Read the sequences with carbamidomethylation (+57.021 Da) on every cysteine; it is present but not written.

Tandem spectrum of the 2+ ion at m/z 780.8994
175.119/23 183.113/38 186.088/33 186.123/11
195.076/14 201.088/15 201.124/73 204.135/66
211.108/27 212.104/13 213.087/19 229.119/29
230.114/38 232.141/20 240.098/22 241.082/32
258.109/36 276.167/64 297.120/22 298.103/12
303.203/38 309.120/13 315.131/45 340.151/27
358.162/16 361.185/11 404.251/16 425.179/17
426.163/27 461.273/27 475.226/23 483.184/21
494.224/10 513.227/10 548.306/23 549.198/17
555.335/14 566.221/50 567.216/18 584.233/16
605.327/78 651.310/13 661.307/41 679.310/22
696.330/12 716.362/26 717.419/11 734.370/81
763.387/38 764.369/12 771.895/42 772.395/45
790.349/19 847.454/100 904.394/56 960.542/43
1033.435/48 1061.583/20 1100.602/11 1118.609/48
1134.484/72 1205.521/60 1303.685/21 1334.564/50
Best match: none found

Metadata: Taxon: Bombyx mori. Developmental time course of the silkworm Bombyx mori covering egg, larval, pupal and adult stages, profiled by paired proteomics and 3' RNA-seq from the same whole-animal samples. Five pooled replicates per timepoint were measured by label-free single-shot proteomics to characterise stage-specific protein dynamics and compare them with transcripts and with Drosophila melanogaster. Recorded for this sample: material: whole animal; time: pupa, day 3 post-pupation; stage: pupa. Cleavage enzyme: trypsin. Instrument used: Orbitrap Exploris 480. Fragmentation used: HCD.